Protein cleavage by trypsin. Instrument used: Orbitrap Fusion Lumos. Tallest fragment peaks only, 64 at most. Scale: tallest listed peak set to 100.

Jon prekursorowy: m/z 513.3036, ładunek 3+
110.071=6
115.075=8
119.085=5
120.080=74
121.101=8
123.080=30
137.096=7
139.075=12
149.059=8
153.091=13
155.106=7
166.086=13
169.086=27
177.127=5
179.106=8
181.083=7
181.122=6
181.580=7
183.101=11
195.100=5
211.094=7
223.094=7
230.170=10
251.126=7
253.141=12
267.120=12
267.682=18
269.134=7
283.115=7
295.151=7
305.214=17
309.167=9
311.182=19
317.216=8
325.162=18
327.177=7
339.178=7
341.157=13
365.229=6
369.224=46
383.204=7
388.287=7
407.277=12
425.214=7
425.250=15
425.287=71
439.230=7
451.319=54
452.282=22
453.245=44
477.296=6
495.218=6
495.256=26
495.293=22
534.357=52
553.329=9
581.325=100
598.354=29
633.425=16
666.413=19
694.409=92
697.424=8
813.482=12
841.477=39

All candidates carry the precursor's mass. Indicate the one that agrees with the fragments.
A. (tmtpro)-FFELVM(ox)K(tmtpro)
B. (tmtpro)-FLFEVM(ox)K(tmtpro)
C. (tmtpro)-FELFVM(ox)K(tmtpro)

Choice C, (tmtpro)-FELFVM(ox)K(tmtpro). The counts of b and y ions that match are 5 for A, 5 for B and 7 for C.

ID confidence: 0.99
Fragment ions:
imm F: 120.080
tag ion: 305.214
y1: 451.319
b1: 452.282
y2-CH4SO: 534.357
a2: 553.329
b2: 581.325
y2: 598.354
y3-CH4SO: 633.425
a3: 666.413
b3: 694.409
y3: 697.424
a4: 813.482
b4: 841.477